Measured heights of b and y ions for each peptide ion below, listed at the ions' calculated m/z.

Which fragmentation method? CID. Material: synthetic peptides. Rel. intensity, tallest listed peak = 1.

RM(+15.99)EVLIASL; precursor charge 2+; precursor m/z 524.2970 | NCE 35
219.134 (0.230) <y2>; 290.171 (0.160) <y3>; 379.715 (0.050) <b6^2>; 403.255 (0.080) <y4>; 415.234 (0.290) <b7^2>
458.750 (1.000) <b8^2>; 516.339 (0.290) <y5>; 532.255 (0.040) <b4>; 645.339 (0.120) <b5>; 758.423 (0.390) <b6>
829.460 (0.410) <b7>; 916.492 (0.070) <b8>

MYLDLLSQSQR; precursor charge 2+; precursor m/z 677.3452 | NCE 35
295.111 (0.120) <b2>; 303.178 (0.070) <y2>; 359.696 (0.010) <y6^2>; 390.210 (0.380) <y3>; 408.195 (0.090) <b3>
518.268 (0.240) <y4>; 523.222 (0.170) <b4>; 530.293 (0.100) <y9^2>; 605.300 (1.000) <y5>; 611.825 (0.050) <y10^2>
636.306 (0.310) <b5>; 718.384 (0.510) <y6>; 749.390 (0.590) <b6>; 831.468 (0.160) <y7>; 836.422 (0.120) <b7>
946.495 (0.370) <y8>; 964.481 (0.220) <b8>; 1051.513 (0.080) <b9>; 1059.579 (0.270) <y9>; 1179.571 (0.080) <b10>
1222.643 (0.010) <y10>

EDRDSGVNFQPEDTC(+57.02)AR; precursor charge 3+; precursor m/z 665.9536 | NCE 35
406.187 (0.020) <y3>; 424.682 (0.490) <y7^2>; 437.188 (0.020) <b8^2>; 488.711 (0.040) <y8^2>; 507.234 (0.030) <y4>
510.723 (0.160) <b9^2>; 516.205 (0.010) <b4>; 562.245 (0.070) <y9^2>; 574.752 (0.700) <b10^2>; 603.237 (0.020) <b5>
619.267 (0.060) <y10^2>; 622.261 (0.060) <y5>; 623.278 (0.040) <b11^2>; 740.828 (0.050) <y13^2>; 745.313 (0.020) <b13^2>
751.304 (0.030) <y6>; 759.327 (0.100) <b7>; 795.837 (0.030) <b14^2>; 848.357 (1.000) <y7>; 873.370 (0.110) <b8>
876.392 (0.010) <y15^2>; 911.371 (0.020) <b16^2>; 976.415 (0.050) <y8>; 1020.438 (0.040) <b9>; 1148.497 (0.180) <b10>

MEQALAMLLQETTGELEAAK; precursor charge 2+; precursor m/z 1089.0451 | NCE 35
389.149 (0.030) <b3>; 418.230 (0.200) <y4>; 460.186 (0.030) <b4>; 531.314 (0.370) <y5>; 573.270 (0.090) <b5>
644.307 (0.130) <b6>; 645.333 (0.060) <y12^2>; 660.356 (0.250) <y6>; 717.378 (0.800) <y7>; 775.348 (0.270) <b7>
818.425 (0.560) <y8>; 859.456 (0.020) <y16^2>; 888.432 (0.630) <b8>; 894.974 (0.010) <y17^2>; 919.473 (0.700) <y9>
959.004 (0.040) <y18^2>; 1001.516 (0.880) <b9>; 1023.525 (0.020) <y19^2>; 1048.516 (0.880) <y10>; 1129.574 (0.210) <b10>
1176.574 (1.000) <y11>; 1258.617 (0.430) <b11>; 1289.658 (0.840) <y12>; 1359.665 (0.240) <b12>; 1402.742 (0.430) <y13>
1460.712 (0.120) <b13>; 1517.734 (0.110) <b14>; 1533.783 (0.350) <y14>; 1604.820 (0.260) <y15>; 1646.776 (0.260) <b15>
1717.904 (0.060) <y16>; 1759.860 (0.260) <b16>; 1788.941 (0.030) <y17>; 1888.903 (0.280) <b17>; 1959.940 (0.130) <b18>

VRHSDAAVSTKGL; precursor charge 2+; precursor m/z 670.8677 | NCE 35
317.218 (0.202) <y3>; 369.188 (0.067) <b7^2>; 373.724 (0.034) <y8^2>; 418.266 (0.146) <y4>; 431.237 (0.022) <y9^2>
462.238 (0.011) <b9^2>; 474.753 (0.022) <y10^2>; 505.298 (0.259) <y5>; 543.283 (0.056) <y11^2>; 576.810 (0.427) <b11^2>
595.295 (0.573) <b5>; 604.366 (0.146) <y6>; 605.320 (0.483) <b12^2>; 737.369 (0.214) <b7>; 746.441 (0.405) <y8>
836.437 (1.000) <b8>; 923.469 (0.146) <b9>; 948.500 (0.022) <y10>; 1024.517 (0.259) <b10>; 1085.559 (0.067) <y11>
1152.612 (0.079) <b11>

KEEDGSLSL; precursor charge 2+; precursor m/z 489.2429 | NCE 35
219.134 (0.560) <y2>; 323.638 (0.020) <b6^2>; 332.218 (0.100) <y3>; 380.180 (0.050) <b7^2>; 387.187 (0.070) <b3>
419.250 (0.020) <y4>; 423.696 (0.670) <b8^2>; 476.271 (0.050) <y5>; 502.214 (0.070) <b4>; 559.236 (0.030) <b5>
591.298 (0.080) <y6>; 646.268 (0.180) <b6>; 720.341 (0.030) <y7>; 759.352 (1.000) <b7>; 846.384 (0.760) <b8>

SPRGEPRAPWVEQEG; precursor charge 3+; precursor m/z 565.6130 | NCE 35
205.082 (0.033) <y2>; 333.140 (0.055) <y3>; 390.709 (0.022) <b7^2>; 426.228 (0.044) <b8^2>; 462.183 (0.077) <y4>
474.754 (0.022) <b9^2>; 527.257 (0.077) <b5>; 584.791 (0.022) <y10^2>; 617.328 (0.494) <b11^2>; 649.312 (0.011) <y11^2>
681.849 (0.714) <b12^2>; 745.879 (1.000) <b13^2>; 747.331 (0.286) <y6>; 755.873 (0.033) <y13^2>; 780.411 (0.022) <b7>
810.400 (0.044) <b14^2>; 915.421 (0.011) <y8>

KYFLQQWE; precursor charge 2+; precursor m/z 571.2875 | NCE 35
292.166 (0.134) <b2>; 334.140 (0.660) <y2>; 404.721 (0.052) <b6^2>; 439.234 (0.433) <b3>; 462.198 (0.587) <y3>
497.761 (0.680) <b7^2>; 552.318 (0.938) <b4>; 590.257 (0.402) <y4>; 680.377 (0.763) <b5>; 703.341 (0.361) <y5>
808.435 (1.000) <b6>; 850.409 (0.165) <y6>; 994.515 (0.835) <b7>; 1013.473 (0.010) <y7>

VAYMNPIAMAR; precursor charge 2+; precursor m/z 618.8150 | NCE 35
246.156 (0.090) <y2>; 334.176 (0.230) <b3>; 377.197 (0.130) <y3>; 386.710 (0.030) <y7^2>; 448.234 (0.190) <y4>
465.217 (0.110) <b4>; 533.762 (0.940) <y9^2>; 561.318 (0.050) <y5>; 569.281 (0.080) <y10^2>; 579.260 (0.380) <b5>
658.370 (1.000) <y6>; 676.312 (0.010) <b6>; 772.413 (0.760) <y7>; 789.396 (0.050) <b7>; 860.433 (0.080) <b8>
903.454 (0.380) <y8>; 991.474 (0.090) <b9>; 1062.511 (0.050) <b10>; 1066.517 (0.290) <y9>; 1137.554 (0.030) <y10>

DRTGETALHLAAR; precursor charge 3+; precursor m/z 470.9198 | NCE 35
175.119 (0.090) <y1>; 246.156 (0.051) <y2>; 272.135 (0.038) <b2>; 284.172 (0.718) <y5^2>; 317.193 (0.449) <y3>
330.651 (0.013) <b6^2>; 340.714 (0.115) <y6^2>; 366.170 (0.051) <b7^2>; 373.183 (0.013) <b3>; 376.232 (0.038) <y7^2>
422.712 (0.026) <b8^2>; 426.756 (0.398) <y8^2>; 430.204 (1.000) <b4>; 491.277 (0.679) <y9^2>; 519.788 (0.026) <y10^2>
547.783 (0.180) <b10^2>; 559.247 (0.192) <b5>; 567.336 (0.705) <y5>; 570.312 (0.128) <y11^2>; 583.302 (0.115) <b11^2>
618.820 (0.038) <b12^2>; 648.363 (0.013) <y12^2>; 660.295 (0.077) <b6>; 680.420 (0.115) <y6>; 731.332 (0.423) <b7>
751.457 (0.026) <y7>; 844.416 (0.590) <b8>

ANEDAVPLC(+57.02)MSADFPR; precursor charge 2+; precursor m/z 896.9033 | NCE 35
419.240 (0.020) <y3>; 430.157 (0.020) <b4>; 501.194 (0.020) <b5>; 600.262 (0.150) <b6>; 605.304 (0.010) <y5>
692.336 (0.030) <y6>; 810.399 (0.010) <b8>; 823.377 (0.030) <y7>; 970.430 (0.010) <b9>; 983.407 (0.030) <y8>
1101.470 (0.020) <b10>; 1188.502 (0.010) <b11>; 1193.544 (1.000) <y10>; 1292.613 (0.050) <y11>; 1363.650 (0.010) <y12>
1374.566 (0.020) <b13>; 1521.635 (0.020) <b14>

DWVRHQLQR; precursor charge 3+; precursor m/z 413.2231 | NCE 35
175.119 (0.040) <y1>; 272.664 (0.020) <y4^2>; 302.114 (0.120) <b2>; 303.178 (0.070) <y2>; 341.193 (0.060) <y5^2>
347.675 (0.080) <b5^2>; 401.182 (0.050) <b3>; 416.262 (0.030) <y3>; 419.244 (0.150) <y6^2>; 468.778 (1.000) <y7^2>
532.275 (0.020) <b8^2>; 544.320 (0.100) <y4>; 557.283 (0.030) <b4>; 561.818 (0.030) <y8^2>; 681.379 (0.020) <y5>
694.342 (0.080) <b5>